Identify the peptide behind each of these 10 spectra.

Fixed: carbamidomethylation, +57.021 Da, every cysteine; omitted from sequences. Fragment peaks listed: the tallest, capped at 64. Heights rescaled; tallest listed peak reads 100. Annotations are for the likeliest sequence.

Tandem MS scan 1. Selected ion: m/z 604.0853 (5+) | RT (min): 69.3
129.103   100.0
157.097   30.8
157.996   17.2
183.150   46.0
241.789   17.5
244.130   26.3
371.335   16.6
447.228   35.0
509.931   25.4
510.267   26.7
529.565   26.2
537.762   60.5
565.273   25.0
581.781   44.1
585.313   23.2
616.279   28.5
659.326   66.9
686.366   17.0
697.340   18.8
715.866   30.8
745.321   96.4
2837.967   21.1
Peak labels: 129.103: internal GV-CO | 157.097: internal GV | 244.130: b2 | 509.931: y13+++ | 510.267: y13+++ M+1 | 529.565: b13+++ | 537.762: y8++ | 616.279: b10++ | 659.326: y11++ | 715.866: y12++ | 745.321: b12++
Putative peptide: DKQKDDKEDEEEPIGVSPCGRFFKY
Probability correct: 0.90
PTMs: only the fixed ones; Formula: C131H198N34O46S; Taxon: Trichoplusia ni; Neutral mass: 3015.390 Da; Order not shown by the fragments: D1-K2, Q3-E10, G15-S17, P18-Y25

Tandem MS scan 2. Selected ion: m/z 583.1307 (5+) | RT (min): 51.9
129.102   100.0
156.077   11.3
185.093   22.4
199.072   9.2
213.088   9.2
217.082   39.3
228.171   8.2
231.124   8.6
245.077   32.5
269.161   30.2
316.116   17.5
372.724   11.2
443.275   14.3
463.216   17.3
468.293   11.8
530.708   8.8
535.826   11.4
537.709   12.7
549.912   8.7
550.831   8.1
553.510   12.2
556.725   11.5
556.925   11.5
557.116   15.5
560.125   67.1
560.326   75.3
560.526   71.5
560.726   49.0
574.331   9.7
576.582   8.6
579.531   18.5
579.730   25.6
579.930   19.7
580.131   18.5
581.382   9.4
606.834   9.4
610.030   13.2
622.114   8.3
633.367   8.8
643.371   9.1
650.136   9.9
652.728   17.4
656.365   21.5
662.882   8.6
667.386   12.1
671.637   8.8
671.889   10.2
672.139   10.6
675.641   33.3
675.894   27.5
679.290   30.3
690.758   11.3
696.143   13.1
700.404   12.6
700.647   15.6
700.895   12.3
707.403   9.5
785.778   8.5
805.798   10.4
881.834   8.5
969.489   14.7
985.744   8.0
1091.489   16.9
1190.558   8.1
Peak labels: 185.093: a2 | 213.088: b2 | 269.161: y2 | 372.724: y6++ | 443.275: y11+++ | 468.293: y4 | 550.831: y9++ | 560.125: y24^5 | 560.326: y24^5 M+1 | 560.526: y24^5 M+2 | 560.726: y24^5 M+3 | 579.531: precursor-H2O^5 | 579.730: precursor-NH3^5 | 579.930: precursor-NH3^5 M+1 | 580.131: precursor-NH3^5 M+2 | 581.382: y5 | 606.834: b11++ | 610.030: y15+++ | 652.728: y16+++ | 881.834: b23+++
Putative peptide: DPSKTNEAIKKDKEVKVKEYLAKHL
Probability correct: 0.90
PTMs: none; Formula: C130H219N35O40; Taxon: Trichoplusia ni; Neutral mass: 2910.617 Da; Order not shown by the fragments: S3-I9, D12-E14, V15-K16, V17-E19, A22-K23, H24-L25

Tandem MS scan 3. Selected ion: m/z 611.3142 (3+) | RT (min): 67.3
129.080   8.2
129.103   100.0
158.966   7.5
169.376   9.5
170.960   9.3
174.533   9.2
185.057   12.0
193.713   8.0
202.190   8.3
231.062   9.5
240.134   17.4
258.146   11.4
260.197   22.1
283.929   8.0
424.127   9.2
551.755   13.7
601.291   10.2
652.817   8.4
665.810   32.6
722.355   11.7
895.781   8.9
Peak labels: 231.062: b2 | 260.197: y2 | 551.755: b9++ | 601.291: b10++ | 665.810: b11++ | 722.355: b12++
Putative peptide: DDSKERLEEVEIEKI
Probability correct: 0.90
PTMs: none; Formula: C77H130N20O31; Taxon: Trichoplusia ni; Neutral mass: 1830.921 Da; Order not shown by the fragments: S3-E9, K14-I15

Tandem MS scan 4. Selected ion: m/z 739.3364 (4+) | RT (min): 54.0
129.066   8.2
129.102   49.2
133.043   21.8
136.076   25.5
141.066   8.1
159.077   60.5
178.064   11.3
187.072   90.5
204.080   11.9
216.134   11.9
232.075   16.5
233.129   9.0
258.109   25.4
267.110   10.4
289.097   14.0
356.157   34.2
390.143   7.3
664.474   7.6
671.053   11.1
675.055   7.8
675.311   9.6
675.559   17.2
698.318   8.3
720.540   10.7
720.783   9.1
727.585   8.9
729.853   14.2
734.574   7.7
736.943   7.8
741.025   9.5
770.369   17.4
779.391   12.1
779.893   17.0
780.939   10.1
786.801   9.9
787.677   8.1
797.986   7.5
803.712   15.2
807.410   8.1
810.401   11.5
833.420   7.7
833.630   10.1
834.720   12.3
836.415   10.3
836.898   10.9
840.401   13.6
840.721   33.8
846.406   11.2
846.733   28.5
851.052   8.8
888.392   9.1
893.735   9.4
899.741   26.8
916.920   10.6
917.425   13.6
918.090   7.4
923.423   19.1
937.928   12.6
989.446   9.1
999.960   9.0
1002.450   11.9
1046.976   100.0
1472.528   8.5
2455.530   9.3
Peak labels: 133.043: C(cam) immonium | 136.076: Y immonium | 159.077: a2 | 187.072: b2 | 204.080: internal AC-CO | 216.134: internal SK | 232.075: internal AC | 258.109: b3 | 267.110: internal HE | 289.097: internal CQ | 356.157: y3 | 390.143: internal CQT | 675.055: y22++++ | 675.311: y22++++ M+1 | 675.559: y22++++ M+2 | 698.318: y17+++ | 729.853: y12++ | 741.025: y18+++ | 779.391: y13++ | 779.893: y13++ M+1 | 803.712: y20+++ | 836.898: y14++ | 846.406: y21+++ | 899.741: y22+++ | 916.920: y15++ | 917.425: y15++ M+1 | 923.423: y23+++ | 989.446: y16-H2O++ | 1046.976: y17++
Putative peptide: DAACQTSKPYCDVCEIRESTKVHEA
Probability correct: 0.90
PTMs: only the fixed ones; Formula: C120H192N36O45S3; Taxon: Trichoplusia ni; Neutral mass: 2953.316 Da; Order not shown by the fragments: D1-A2, T6-S7, P9-Y10, C14-V22, H23-A25

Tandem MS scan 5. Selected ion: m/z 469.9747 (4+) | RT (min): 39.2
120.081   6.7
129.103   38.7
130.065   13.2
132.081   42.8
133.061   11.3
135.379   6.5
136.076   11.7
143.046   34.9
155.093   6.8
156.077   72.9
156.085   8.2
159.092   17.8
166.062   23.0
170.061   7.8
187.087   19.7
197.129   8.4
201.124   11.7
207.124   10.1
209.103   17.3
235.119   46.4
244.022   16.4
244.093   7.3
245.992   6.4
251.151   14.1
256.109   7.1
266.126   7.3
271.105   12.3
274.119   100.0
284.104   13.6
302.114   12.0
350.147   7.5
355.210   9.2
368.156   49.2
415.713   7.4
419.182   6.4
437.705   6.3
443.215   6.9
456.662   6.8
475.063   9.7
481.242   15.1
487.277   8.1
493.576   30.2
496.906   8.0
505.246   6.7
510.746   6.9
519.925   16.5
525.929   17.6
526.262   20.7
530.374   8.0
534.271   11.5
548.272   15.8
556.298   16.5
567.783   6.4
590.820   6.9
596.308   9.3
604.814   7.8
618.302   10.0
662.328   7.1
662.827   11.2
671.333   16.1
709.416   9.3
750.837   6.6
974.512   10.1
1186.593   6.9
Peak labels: 156.077: y1 | 159.092: W immonium | 271.105: y2 | 274.119: a2 | 284.104: b2-H2O | 302.114: b2 | 350.147: y3-H2O | 368.156: y3 | 443.215: internal PHAH | 481.242: y4 | 493.576: y12+++ | 510.746: y8++ | 525.929: y13+++ | 526.262: y13+++ M+1 | 556.298: internal PHAHL | 618.302: y5 | 662.328: y11-H2O++ | 662.827: y11-H2O++ M+1 | 671.333: y11++
Putative peptide: DWPHAHLHHQHLPDH
Probability correct: 0.99
PTMs: none; Formula: C85H113N29O21; Taxon: Trichoplusia ni; Neutral mass: 1875.870 Da; Order not shown by the fragments: D1-W2, A5-L7, H8-Q10

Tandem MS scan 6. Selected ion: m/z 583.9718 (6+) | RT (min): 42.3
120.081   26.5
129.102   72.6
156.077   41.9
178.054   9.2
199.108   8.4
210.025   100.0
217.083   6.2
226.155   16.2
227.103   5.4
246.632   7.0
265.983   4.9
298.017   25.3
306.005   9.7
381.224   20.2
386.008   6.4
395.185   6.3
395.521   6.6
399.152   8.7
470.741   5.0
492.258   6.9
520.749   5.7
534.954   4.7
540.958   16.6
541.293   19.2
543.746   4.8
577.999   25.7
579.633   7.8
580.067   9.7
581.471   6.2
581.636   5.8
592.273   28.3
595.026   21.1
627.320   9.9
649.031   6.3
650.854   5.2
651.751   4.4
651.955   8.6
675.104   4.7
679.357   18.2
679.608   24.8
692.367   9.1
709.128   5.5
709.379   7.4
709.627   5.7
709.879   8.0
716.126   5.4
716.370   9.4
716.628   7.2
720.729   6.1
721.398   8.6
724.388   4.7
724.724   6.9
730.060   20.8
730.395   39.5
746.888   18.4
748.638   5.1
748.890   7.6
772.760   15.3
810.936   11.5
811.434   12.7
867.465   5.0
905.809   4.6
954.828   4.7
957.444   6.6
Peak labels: 120.081: F immonium | 156.077: y1 | 217.083: a2 | 246.632: y4-NH3++ | 381.224: y3 | 395.185: y10+++ | 395.521: y10+++ M+1 | 399.152: internal PEGD | 492.258: y4-NH3 | 520.749: b8++ | 540.958: b13+++ | 541.293: b13+++ M+1 | 543.746: y9++ | 592.273: y10++ | 692.367: b17+++ | 730.060: b18+++ | 730.395: b18+++ M+1 | 746.888: b12++ | 772.760: b19+++ | 810.936: b13++ | 811.434: b13++ M+1 | 957.444: y8
Putative peptide: DEWRPAERPVQKKPKDNLKPEGDFEQPKH
Probability correct: 0.90
PTMs: none; Formula: C155H240N46O47; Taxon: Trichoplusia ni; Neutral mass: 3497.787 Da; Order not shown by the fragments: D1-R8, P9-K12, P14-N17, G22-Q26, P27-K28

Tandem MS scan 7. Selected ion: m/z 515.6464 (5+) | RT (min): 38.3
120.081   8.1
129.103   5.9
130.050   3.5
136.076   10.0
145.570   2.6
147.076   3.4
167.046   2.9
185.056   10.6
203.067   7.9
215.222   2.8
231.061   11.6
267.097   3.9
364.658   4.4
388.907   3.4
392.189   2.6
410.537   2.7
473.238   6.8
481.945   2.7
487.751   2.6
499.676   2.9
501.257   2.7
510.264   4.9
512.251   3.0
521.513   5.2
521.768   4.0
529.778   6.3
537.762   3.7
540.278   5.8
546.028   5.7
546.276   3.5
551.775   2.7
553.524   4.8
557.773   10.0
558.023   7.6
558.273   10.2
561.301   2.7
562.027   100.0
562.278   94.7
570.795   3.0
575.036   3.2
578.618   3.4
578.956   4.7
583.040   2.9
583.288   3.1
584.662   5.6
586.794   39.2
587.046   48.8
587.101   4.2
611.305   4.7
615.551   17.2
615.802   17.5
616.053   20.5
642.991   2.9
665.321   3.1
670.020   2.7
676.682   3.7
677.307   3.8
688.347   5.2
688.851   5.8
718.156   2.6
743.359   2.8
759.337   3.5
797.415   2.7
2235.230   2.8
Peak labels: 136.076: Y immonium | 203.067: a2 | 231.061: b2 | 473.238: y7++ | 512.251: precursor-NH3^5 | 529.778: y8++ | 540.278: y13+++ | 578.618: y14+++ | 578.956: y14+++ M+1 | 583.288: b5 | 611.305: y9++ | 677.307: b12++ | 688.347: y11++ | 688.851: y11++ M+1 | 743.359: y5-NH3
Putative peptide: DDVPREEDRSPGYIQGRERHY
Probability correct: 0.90
PTMs: none; Formula: C108H164N36O38; Taxon: Trichoplusia ni; Neutral mass: 2573.196 Da; Order not shown by the fragments: V3-R5, R9-S10, P11-G12, Q15-Y21

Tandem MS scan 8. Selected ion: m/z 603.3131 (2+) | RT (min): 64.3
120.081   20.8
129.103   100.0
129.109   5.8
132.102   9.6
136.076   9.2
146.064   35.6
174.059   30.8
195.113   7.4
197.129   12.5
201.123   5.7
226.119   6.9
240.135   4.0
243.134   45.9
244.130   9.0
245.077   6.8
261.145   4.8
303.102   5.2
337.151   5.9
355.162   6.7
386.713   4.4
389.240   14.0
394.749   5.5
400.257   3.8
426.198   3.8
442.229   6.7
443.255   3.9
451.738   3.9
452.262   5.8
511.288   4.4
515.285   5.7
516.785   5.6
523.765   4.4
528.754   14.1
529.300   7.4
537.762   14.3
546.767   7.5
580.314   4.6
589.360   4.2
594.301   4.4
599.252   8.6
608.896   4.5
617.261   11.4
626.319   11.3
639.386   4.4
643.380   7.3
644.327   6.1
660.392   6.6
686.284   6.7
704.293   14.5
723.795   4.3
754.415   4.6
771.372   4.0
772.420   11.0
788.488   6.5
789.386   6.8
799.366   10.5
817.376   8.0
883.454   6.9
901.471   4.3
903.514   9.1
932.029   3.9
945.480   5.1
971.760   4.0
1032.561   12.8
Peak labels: 132.102: y1 | 146.064: a1 | 174.059: b1 | 201.123: internal SL | 243.134: y2-H2O | 244.130: internal DK | 245.077: internal ED | 261.145: y2 | 303.102: b2 | 389.240: y3 | 394.749: y7++ | 400.257: internal KASL | 443.255: y8-H2O++ | 452.262: y8++ | 516.785: y9++ | 528.754: b9-H2O++ | 537.762: b9++ | 589.360: y5 | 594.301: precursor-H2O++ | 599.252: b5-H2O | 617.261: b5 | 660.392: y6 | 686.284: b6-H2O | 704.293: b6 | 788.488: y7 | 789.386: a7 | 799.366: b7-H2O | 817.376: b7 | 903.514: y8 | 945.480: b8 | 1032.561: y9
Putative peptide: (ac)-MEDKASLKEL
Probability correct: 0.90
PTMs: acetylation on the N-terminus; Formula: C51H88N12O19S; Taxon: Trichoplusia ni; Neutral mass: 1204.612 Da; Order not shown by the fragments: none

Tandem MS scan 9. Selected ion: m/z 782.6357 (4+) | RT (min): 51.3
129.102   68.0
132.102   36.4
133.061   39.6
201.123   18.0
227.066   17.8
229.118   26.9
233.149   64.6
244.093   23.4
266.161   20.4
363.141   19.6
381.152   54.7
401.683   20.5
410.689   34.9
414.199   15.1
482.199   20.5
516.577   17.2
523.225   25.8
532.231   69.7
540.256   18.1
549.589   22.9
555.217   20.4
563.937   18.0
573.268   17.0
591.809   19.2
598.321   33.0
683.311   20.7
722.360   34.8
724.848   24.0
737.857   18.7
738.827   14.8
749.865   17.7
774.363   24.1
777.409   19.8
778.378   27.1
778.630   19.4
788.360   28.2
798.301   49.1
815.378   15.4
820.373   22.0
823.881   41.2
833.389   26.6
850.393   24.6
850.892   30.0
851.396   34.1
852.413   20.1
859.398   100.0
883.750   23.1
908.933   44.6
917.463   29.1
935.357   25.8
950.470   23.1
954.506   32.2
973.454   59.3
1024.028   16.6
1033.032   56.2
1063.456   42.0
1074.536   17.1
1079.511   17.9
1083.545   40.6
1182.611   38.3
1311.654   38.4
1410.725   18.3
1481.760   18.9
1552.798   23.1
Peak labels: 132.102: y1 | 201.123: internal TV | 227.066: b2-NH3 | 229.118: internal VE | 233.149: y2 | 244.093: b2 | 266.161: internal HK | 363.141: b3-H2O | 381.152: b3 | 414.199: internal PTNT | 482.199: b4 | 523.225: b9-H2O++ | 532.231: b9++ | 549.589: b15+++ | 573.268: b16+++ | 591.809: y10++ | 598.321: y5 | 738.827: b13++ | 777.409: y21+++ | 778.378: precursor-NH3++++ | 778.630: precursor-NH3++++ M+1 | 788.360: b14++ | 798.301: b7 | 823.881: b15++ | 850.393: b16-H2O++ | 850.892: b16-NH3++ | 851.396: b16-NH3++ M+1 | 859.398: b16++ | 908.933: b17++ | 935.357: b8 | 954.506: y8 | 973.454: b18++ | 1024.028: y19-H2O++ | 1033.032: y19++ | 1063.456: b9 | 1083.545: y9 | 1182.611: y10 | 1311.654: y11 | 1410.725: y12 | 1481.760: y13 | 1552.798: y14
Putative peptide: DQHTNSDHKPTNTVAAVEVENNKHVETL
Probability correct: 0.99
PTMs: none; Formula: C130H207N41O49; Neutral mass: 3126.514 Da; Order not shown by the fragments: D1-Q2, N5-D7, P10-T13, N21-K23, H24-E26

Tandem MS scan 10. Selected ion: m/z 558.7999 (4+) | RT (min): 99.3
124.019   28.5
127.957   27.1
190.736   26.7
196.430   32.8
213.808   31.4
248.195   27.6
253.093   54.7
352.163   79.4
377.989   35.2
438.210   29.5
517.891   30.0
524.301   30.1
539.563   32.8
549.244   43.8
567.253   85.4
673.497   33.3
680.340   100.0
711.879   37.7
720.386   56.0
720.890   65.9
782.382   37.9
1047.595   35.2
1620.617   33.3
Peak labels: 253.093: b2 | 352.163: b3 | 524.301: y9++ | 549.244: b5-H2O | 567.253: b5 | 680.340: b6 | 711.879: y12-NH3++ | 720.386: y12++ | 720.890: y12++ M+1 | 1047.595: y9
Putative peptide: DHVSQLLTQYHELLAHSLK
Probability correct: 0.90
PTMs: none; Formula: C100H158N28O30; Taxon: Trichoplusia ni; Neutral mass: 2231.170 Da; Order not shown by the fragments: D1-H2, S4-Q5, T8-Y10, H11-K19

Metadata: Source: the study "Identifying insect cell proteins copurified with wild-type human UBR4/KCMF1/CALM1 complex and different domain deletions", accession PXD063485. The sample analysed here came from Trichoplusia ni. Experimental condition: strain: High Five cells; material: purified recombinant human UBR4/KCMF1/CALM1 complex with copurified insect proteins; extract: HisTrap affinity and size-exclusion purification. The protease here was Asp-N. Instrument: Orbitrap Exploris 480, HCD.